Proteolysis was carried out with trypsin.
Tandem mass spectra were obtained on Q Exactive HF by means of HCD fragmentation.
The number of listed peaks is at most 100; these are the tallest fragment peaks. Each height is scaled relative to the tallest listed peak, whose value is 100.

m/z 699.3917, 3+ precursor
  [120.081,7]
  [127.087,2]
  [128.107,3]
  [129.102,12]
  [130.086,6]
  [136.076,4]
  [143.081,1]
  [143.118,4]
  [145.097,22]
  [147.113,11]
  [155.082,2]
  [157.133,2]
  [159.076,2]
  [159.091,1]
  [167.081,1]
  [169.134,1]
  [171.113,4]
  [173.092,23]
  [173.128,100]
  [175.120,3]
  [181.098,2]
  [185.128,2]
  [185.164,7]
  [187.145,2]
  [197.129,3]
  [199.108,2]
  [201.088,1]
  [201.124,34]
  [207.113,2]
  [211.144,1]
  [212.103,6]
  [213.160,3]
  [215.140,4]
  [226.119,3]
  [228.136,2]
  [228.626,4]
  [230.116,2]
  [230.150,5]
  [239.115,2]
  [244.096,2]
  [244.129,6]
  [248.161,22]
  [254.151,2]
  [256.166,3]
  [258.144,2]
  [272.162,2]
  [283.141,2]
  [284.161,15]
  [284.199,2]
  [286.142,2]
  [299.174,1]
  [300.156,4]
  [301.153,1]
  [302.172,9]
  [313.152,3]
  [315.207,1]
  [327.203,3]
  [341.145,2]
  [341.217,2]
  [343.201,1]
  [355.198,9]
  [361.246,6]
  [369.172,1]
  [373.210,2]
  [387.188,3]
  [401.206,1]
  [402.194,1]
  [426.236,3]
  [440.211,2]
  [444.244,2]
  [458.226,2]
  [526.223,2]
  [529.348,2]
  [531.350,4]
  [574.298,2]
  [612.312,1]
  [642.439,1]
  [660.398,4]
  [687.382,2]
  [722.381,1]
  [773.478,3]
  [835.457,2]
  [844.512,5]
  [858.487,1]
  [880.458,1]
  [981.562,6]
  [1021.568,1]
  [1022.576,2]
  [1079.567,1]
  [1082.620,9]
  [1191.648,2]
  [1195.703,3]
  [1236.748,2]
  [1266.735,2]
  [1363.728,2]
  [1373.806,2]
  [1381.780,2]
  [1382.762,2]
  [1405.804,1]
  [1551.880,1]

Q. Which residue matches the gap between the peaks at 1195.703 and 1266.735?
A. The residue matching the gap of 71.032 is alanine (A), residue mass 71.037.

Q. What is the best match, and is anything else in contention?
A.
  SLTAATGLDALTHAIEGLITK (0.99)

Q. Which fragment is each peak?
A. y1-H2O 129.102, y1-NH3 130.086, internal-AA 143.081, internal-GL-CO 143.118, internal-TA-CO 145.097, y1 147.113, internal-TA-H2O 155.082, internal-AL-CO 157.133, internal-TG 159.076, internal-GL 171.113, internal-TA 173.092, a2 173.128, internal-AL 185.128, internal-LT-CO 187.145, internal-LT-H2O 197.129, b2 201.124, internal-ATG-H2O 212.103, internal-LT 215.140, internal-TAA-H2O 226.119, internal-ATG 230.116, y2-H2O 230.150, internal-TH 239.115, internal-TAA 244.129, y2 248.161, internal-TGL-H2O 254.151, internal-TGL 272.162, b3-H2O 284.161, internal-GLI 284.199, internal-GLD 286.142, internal-LDA 300.156, internal-AATG 301.153, b3 302.172, internal-ATGL 343.201, b4-H2O 355.198, y3 361.246, b4 373.210, internal-TGLD 387.188, internal-DALT 401.206, b5-H2O 426.236, b5 444.244, y5 531.350, y6 660.398, y7 773.478, y8 844.512, y9 981.562, y10 1082.620, y11 1195.703, y12 1266.735, y13 1381.780, y15 1551.880

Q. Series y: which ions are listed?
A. y1, y2, y3, y5, y6, y7, y8, y9, y10, y11, y12, y13 and y15.

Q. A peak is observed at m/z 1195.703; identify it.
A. m/z 1195.703 is due to y11, that is, the last 11 residues (LTHAIEGLITK), charge 1+.

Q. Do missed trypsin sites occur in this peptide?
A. No, none.